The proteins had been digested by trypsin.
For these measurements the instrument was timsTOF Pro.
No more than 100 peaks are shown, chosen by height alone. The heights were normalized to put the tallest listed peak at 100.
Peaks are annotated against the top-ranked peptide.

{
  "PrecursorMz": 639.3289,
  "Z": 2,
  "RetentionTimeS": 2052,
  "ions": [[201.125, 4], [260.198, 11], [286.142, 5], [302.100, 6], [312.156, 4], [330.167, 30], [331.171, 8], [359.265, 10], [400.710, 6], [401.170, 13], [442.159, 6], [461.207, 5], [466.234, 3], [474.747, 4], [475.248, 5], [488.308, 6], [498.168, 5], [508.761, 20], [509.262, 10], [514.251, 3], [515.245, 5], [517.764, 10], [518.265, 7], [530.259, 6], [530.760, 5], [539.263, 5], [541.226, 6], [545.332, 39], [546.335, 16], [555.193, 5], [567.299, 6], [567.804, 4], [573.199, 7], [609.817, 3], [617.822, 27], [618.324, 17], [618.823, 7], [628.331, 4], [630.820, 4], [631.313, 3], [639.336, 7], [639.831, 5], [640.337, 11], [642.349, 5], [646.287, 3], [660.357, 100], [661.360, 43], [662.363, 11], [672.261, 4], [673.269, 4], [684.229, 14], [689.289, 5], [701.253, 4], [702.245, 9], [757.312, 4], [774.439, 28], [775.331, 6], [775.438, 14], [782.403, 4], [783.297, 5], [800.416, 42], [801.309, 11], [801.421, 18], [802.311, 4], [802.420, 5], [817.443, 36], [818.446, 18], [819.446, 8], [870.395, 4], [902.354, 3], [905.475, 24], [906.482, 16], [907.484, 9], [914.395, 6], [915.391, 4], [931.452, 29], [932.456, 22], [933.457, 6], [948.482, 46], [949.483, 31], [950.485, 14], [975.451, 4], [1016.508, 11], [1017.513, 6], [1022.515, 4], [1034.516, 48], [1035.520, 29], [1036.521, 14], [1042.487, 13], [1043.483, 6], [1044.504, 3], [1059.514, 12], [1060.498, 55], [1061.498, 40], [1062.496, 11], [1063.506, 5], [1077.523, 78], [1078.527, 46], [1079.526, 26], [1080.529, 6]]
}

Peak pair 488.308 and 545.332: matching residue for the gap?
It works out to 57.024, which fits glycine (G) (residue mass 57.021).

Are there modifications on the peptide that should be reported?
Yes. On the peptide: citrullination on R5.

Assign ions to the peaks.
m/z 201.125: b2
m/z 260.198: y2
m/z 286.142: int GEV
m/z 302.100: int DGE
m/z 312.156: b3-H2O
m/z 330.167: b3
m/z 331.171: b3 M+1
m/z 359.265: y3
m/z 400.710: y7-NH3²⁺
m/z 401.170: int DGEV
m/z 461.207: b4
m/z 466.234: y8-NH3²⁺
m/z 474.747: y8²⁺
m/z 475.248: y8²⁺ M+1
m/z 488.308: y4
m/z 530.259: y9-H2O²⁺
m/z 530.760: y9-H2O²⁺ M+1
m/z 539.263: y9²⁺
m/z 545.332: y5
m/z 546.335: y5 M+1
m/z 642.349: y6-H2O
m/z 660.357: y6
m/z 661.360: y6 M+1
m/z 662.363: y6 M+2
m/z 800.416: y7-NH3
m/z 801.421: y7-NH3 M+1
m/z 802.420: y7-NH3 M+2
m/z 817.443: y7
m/z 818.446: y7 M+1
m/z 819.446: y7 M+2
m/z 902.354: b8-NH3
m/z 931.452: y8-NH3
m/z 932.456: y8-NH3 M+1
m/z 933.457: y8-NH3 M+2
m/z 948.482: y8
m/z 949.483: y8 M+1
m/z 950.485: y8 M+2
m/z 1059.514: y9-H2O
m/z 1060.498: y9-NH3
m/z 1061.498: y9-NH3 M+1
m/z 1062.496: y9-NH3 M+2
m/z 1063.506: y9-NH3 M+3
m/z 1077.523: y9
m/z 1078.527: y9 M+1
m/z 1079.526: y9 M+2
m/z 1080.529: y9 M+3

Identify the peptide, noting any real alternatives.
TVEMR[Deamidated]DGEVIK 0.90

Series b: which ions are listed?
b2, b3 and b4.

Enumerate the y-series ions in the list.
y2, y3, y4, y5, y6, y7, y8 and y9.

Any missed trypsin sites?
Missed cleavages: none.

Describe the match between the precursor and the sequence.
By calculation the m/z is 639.3239, which means an error of +7.8 ppm.